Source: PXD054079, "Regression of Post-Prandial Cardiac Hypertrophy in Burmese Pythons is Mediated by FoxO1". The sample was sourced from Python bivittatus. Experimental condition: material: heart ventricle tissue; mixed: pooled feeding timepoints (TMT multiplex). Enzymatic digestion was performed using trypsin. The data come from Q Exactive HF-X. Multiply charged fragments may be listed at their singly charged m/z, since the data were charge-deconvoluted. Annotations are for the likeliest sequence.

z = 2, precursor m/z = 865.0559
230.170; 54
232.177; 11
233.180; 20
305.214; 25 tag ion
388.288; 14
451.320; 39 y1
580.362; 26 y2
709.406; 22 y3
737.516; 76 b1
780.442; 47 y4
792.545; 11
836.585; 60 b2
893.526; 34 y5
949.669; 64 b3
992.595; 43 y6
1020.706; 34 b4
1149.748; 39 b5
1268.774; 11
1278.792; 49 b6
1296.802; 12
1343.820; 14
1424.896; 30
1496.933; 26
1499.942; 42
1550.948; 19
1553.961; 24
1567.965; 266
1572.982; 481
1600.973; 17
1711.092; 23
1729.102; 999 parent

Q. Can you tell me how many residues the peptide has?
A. 7 residues long.

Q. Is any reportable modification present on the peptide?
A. Yes, the following: a TMTpro tag on the N-terminus, a TMTpro tag on K1 and a TMTpro tag on K7.

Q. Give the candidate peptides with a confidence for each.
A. (tmtpro)-K(tmtpro)VIAEEK(tmtpro) [99%]

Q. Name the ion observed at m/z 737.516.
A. The identity of the m/z 737.516 peak is b1: the first residue (K), charge 1+.

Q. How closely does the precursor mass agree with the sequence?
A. With a calculated m/z of 865.0556, the error comes to +0.3 ppm.

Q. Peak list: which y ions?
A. y1, y2, y3, y4, y5 and y6.

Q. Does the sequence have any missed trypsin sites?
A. Cleavage did not occur after K1; the total is 1.